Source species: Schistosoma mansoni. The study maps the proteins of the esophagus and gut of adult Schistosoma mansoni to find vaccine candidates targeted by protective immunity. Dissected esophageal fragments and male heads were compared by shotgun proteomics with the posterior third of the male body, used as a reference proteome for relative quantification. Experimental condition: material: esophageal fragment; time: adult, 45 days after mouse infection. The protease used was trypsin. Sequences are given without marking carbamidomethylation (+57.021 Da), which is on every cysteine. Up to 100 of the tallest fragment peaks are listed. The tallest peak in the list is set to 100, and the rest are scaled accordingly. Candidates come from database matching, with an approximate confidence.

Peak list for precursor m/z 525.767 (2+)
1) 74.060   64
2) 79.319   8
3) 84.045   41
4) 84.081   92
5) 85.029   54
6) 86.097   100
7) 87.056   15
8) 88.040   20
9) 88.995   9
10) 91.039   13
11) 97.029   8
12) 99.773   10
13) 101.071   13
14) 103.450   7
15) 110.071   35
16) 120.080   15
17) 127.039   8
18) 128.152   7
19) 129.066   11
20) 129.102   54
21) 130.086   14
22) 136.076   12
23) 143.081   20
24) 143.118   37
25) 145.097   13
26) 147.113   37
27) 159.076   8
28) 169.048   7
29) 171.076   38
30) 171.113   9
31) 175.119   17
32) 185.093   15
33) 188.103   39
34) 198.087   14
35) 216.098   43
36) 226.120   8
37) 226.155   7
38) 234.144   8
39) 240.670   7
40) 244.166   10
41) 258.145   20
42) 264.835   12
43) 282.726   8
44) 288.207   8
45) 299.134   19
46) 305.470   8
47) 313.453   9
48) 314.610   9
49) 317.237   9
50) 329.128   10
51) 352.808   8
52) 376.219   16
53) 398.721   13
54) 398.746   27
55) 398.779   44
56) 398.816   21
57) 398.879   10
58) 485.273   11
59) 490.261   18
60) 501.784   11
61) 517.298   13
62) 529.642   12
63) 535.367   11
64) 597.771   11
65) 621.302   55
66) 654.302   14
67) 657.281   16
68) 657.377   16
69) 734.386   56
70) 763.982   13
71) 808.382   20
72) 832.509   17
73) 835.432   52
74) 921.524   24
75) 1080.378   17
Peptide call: NTTIMNTQK (99%)
Chemical formula: C42H75N13O16S; Theoretical neutral mass: 1049.5175 Da; Backbone bonds with an ion: 6 of 8; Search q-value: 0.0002; Observed mass: 1049.519 Da
Explained peaks: y1 +K 147.113, y3 +TQ 376.219, y4 +N 490.261, y5 +M 621.302, y6 +I 734.386, y7 +T 835.432, b2 +NT 216.098, y1-H2O 129.102, y1-NH3 130.086, y2-NH3 258.145, b2-H2O 198.087, b3-H2O 299.134, a1 87.056, a2 188.103, Imm-T 74.060, Imm-Q-NH3 84.045, Imm-K-NH3 84.081, Imm-L/I 86.097, Imm-Q 101.071